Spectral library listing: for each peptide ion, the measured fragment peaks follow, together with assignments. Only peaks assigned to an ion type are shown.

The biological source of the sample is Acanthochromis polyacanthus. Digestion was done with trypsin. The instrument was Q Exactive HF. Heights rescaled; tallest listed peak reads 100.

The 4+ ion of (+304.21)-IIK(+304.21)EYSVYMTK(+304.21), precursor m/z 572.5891
[102.06, 8%] = imm. E
[104.05, 22%] = imm. M
[136.08, 100%] = imm. Y
[305.21, 27%] = cleaved tag
[418.29, 31%] = b1
[451.32, 72%] = y1
[482.34, 7%] = b3^2
[531.38, 3%] = b2
[546.86, 3%] = b4^2
[552.36, 30%] = y2
[628.39, 5%] = b5^2
[662.90, 7%] = b6-H2O^2
[683.41, 12%] = y3
[846.46, 3%] = y4
Assignment confidence: highly likely

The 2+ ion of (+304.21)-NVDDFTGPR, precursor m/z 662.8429
[112.09, 15%] = imm. R-NH3
[158.09, 15%] = y1-NH3
[175.12, 70%] = y1
[255.15, 41%] = y2-NH3
[272.17, 16%] = y2
[305.21, 21%] = cleaved tag
[312.17, 42%] = y3-NH3
[329.19, 14%] = y3
[413.21, 11%] = y4-NH3
[419.25, 56%] = b1
[430.24, 11%] = y4
[490.33, 9%] = a2
[518.32, 13%] = b2
[577.31, 100%] = y5
[633.35, 26%] = b3
[692.34, 59%] = y6
[748.37, 42%] = b4
[807.36, 24%] = y7
[895.44, 9%] = b5
[906.43, 23%] = y8
[1053.51, 10%] = b7
Assignment confidence: almost certain